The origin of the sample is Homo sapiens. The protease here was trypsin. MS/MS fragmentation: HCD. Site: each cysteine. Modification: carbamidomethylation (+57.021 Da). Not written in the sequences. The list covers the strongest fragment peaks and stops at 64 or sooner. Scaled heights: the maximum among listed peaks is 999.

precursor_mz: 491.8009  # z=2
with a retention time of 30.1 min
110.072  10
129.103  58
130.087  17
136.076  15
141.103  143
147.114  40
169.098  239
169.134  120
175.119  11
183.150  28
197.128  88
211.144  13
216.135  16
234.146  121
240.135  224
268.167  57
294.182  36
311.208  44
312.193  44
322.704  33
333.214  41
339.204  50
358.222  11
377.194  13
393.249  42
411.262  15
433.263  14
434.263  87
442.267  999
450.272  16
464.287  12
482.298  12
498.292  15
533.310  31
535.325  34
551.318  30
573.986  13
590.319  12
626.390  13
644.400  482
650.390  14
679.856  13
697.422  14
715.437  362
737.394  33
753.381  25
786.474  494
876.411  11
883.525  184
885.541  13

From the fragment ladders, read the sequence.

A neutral mass of 981.587 Da follows from the precursor at m/z 491.8009 with charge 2+.

Start at 19.018 (water plus a proton) and follow the y series from the C-terminus:
y1 147.114: +128.096 = K
y2 234.146: +87.032 = S
y3 333.214: +99.068 = V
y4 434.263: +101.049 = T
y6 644.400: +210.137 = tentatively L/I + P, order unknown
y7 715.437: +71.037 = A
y8 786.474: +71.037 = A
y9 883.525: +97.051 = P
Last y ion to whole peptide (MH+): 99.07 = V

Take a proton (1.007) as the start and read the b series from the N-terminus:
b2 197.128: +196.121 = tentatively P + V, order unknown
b3 268.167: +71.039 = A
b4 339.204: +71.037 = A
b ion 650.390: +311.186 = a gap, not read here
Step from the last b ion to MH+ less water: 314.19 = tentatively K + W, order unknown

That gives VPAA(210.137 Da)TVSK; these steps do not settle the rest.

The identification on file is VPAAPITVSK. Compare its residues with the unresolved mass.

PI weighs 210.137, for the gap of 210.137.
Its calculated mass is 981.586 Da, and the precursor gives 981.587.

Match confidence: almost certain, 99%
Marked peaks:
ion	m/z
y1-H2O	129.103
y1-NH3	130.087
internal PA-CO	141.103
y1	147.114
internal PA	169.098
a2	169.134
internal PI-CO	183.150
b2	197.128
internal PI	211.144
y2-H2O	216.135
y2	234.146
internal PAA	240.135
b3	268.167
internal PIT-H2O	294.182
a4	311.208
internal PIT	312.193
y6²⁺	322.704
y3	333.214
b4	339.204
y7²⁺	358.222
internal PITV	411.262
y9-H2O²⁺	433.263
y4	434.263
y9²⁺	442.267
internal PAAPI	450.272
internal PITVS	498.292
internal PAAPIT	551.318
y6-H2O	626.390
y6	644.400
b7	650.390
y7-H2O	697.422
y7	715.437
y8	786.474
y9	883.525